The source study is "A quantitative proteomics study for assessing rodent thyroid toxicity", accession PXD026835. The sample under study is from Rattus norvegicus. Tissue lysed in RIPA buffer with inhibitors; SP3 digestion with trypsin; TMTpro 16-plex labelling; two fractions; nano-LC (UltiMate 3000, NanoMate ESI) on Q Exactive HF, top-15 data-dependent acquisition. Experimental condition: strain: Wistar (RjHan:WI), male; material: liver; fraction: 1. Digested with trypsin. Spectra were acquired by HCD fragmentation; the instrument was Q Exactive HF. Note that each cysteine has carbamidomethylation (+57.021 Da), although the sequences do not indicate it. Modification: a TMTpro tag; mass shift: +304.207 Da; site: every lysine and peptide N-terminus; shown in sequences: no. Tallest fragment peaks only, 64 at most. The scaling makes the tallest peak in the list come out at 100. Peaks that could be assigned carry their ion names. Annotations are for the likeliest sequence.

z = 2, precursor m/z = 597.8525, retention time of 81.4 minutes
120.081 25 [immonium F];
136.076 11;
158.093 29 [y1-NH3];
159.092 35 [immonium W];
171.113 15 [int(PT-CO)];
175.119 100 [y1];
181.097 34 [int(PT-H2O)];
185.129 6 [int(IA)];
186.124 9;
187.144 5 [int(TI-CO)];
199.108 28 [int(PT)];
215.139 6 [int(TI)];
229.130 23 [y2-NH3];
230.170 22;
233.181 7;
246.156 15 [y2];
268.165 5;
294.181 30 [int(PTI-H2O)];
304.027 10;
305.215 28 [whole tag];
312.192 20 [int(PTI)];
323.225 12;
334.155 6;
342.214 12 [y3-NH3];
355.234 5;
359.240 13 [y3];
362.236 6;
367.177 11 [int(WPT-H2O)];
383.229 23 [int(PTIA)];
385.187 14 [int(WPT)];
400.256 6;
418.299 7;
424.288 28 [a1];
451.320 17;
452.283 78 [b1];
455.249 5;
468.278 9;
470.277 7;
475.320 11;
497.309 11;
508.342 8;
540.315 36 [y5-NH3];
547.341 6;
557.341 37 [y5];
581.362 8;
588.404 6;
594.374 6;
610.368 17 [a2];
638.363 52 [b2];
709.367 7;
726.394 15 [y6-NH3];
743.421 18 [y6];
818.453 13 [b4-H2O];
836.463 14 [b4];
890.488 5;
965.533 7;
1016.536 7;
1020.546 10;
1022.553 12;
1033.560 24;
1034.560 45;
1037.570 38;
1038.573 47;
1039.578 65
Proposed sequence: FWPTIAR, confident, 98%
PTMs: only the fixed ones; Monoisotopic mass: 1193.6882 Da; Error: +1.9 ppm; Share of listed intensity explained: 62%; Precursor neutral mass: 1193.690 Da; Residues the ladder does not order: P3-T4